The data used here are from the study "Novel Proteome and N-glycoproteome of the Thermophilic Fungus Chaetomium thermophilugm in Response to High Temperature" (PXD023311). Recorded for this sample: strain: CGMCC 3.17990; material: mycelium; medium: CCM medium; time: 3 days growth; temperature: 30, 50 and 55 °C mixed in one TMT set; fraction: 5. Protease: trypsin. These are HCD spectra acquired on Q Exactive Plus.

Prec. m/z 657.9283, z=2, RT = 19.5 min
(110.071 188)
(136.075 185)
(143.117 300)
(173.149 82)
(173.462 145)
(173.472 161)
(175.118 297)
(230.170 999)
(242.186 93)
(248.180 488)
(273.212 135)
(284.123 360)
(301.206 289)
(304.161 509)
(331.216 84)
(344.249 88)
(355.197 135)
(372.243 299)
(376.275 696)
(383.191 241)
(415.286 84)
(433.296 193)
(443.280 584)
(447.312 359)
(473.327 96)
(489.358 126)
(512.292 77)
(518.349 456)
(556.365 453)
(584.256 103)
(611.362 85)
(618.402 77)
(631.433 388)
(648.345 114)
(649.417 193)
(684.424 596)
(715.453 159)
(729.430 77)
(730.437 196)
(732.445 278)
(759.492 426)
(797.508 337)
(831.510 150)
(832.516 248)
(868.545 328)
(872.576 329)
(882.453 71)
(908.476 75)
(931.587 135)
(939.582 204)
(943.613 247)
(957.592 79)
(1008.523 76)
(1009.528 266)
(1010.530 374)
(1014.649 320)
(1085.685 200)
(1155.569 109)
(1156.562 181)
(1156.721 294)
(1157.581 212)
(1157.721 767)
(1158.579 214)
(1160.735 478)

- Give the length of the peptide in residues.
  9 residues long.

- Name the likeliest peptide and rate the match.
  (+229.16)-AAAIQLAAK(+229.16) (prob. 0.99)

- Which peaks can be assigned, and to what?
  m/z 230.170: intact tag
m/z 376.275: y1
m/z 684.424: b5
m/z 443.280: b3
m/z 518.349: y3
m/z 556.365: b4
m/z 759.492: y5
m/z 631.433: y4
m/z 447.312: y2
m/z 797.508: b6
m/z 872.576: y6
m/z 868.545: b7
m/z 1014.649: y8
m/z 372.243: b2
m/z 301.206: b1
m/z 943.613: y7
m/z 939.582: b8
m/z 649.417: precursor-NH3(2+)
m/z 273.212: a1
m/z 344.249: a2
m/z 415.286: a3

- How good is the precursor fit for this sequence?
  The error is -1.2 ppm, given a calculated m/z of 657.9291.

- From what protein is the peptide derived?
  3-dehydrosphinganine reductase (CTHT_0022810, G0S4H2, Chaetomium thermophilum), residues 29 to 37.

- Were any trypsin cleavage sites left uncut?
  No site was missed.